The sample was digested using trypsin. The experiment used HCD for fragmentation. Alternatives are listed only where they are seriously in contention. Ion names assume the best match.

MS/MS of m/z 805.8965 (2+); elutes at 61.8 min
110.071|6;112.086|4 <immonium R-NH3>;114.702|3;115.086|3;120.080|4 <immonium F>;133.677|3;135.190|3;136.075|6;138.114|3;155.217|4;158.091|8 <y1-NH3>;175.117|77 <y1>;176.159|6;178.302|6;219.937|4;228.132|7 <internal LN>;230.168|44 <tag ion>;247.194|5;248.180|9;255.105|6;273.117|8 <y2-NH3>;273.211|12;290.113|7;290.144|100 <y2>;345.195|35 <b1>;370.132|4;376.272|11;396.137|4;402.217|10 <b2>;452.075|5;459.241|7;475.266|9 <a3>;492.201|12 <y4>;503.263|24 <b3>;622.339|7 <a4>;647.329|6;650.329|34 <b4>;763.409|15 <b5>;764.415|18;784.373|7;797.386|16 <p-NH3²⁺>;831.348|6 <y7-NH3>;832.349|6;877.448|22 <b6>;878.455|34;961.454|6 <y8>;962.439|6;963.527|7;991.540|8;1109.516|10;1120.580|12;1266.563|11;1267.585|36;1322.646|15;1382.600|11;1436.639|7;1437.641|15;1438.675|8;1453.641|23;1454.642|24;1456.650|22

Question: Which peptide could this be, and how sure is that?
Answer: (+229.16)-DGTFLNLESDDR
Assignment confidence: confident, 99%
Other possibilities: -

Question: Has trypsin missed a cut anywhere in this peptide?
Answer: No missed sites.